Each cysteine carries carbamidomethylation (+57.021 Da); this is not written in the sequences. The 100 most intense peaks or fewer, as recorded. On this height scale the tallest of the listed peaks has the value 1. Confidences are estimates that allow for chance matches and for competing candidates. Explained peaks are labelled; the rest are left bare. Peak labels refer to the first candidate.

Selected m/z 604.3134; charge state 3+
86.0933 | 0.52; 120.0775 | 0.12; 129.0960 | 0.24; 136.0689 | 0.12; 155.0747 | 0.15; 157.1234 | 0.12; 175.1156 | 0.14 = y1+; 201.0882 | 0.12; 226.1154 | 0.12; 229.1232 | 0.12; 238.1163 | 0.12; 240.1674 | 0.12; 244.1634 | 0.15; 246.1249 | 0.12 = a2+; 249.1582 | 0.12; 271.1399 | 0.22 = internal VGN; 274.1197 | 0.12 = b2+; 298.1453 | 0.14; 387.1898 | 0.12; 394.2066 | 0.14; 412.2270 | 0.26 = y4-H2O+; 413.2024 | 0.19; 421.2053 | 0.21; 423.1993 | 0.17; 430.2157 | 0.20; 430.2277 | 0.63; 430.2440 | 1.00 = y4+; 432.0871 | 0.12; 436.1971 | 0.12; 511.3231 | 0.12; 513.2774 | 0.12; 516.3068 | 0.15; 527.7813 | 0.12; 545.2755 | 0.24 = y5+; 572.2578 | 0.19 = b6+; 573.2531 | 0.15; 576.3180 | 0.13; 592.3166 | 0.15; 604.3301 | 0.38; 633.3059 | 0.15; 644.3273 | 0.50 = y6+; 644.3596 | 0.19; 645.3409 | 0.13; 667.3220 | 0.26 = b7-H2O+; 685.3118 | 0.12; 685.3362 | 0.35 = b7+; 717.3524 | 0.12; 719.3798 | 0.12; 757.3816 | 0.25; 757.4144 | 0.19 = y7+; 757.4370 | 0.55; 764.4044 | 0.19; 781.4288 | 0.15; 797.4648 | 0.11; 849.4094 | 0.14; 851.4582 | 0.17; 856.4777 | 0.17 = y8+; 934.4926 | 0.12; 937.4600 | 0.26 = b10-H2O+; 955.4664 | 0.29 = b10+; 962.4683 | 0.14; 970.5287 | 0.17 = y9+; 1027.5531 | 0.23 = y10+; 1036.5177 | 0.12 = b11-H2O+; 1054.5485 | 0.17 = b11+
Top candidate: LCSGPGIVGNVLVDPSAR (confidence 0.99)
Chemical formula: C77H131N23O25S; Theoretical neutral mass: 1809.9407 Da; Precursor mass error: -12.3 ppm; Backbone bonds with an ion: 11 of 17; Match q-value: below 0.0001; Protein: Mannose-1-phosphate guanylyltransferase catalytic subunit beta (GMPPB, Q9Y5P6); Location: 244-261; Taxon: Homo sapiens; Precursor neutral mass: 1809.918 Da

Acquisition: Sample source (organism): Homo sapiens. Conditions of this sample: strain: induced pluripotent stem cell line 606A1, passage 46; material: cell lysate. For digestion, trypsin was used. Acquisition instrument: TripleTOF 5600.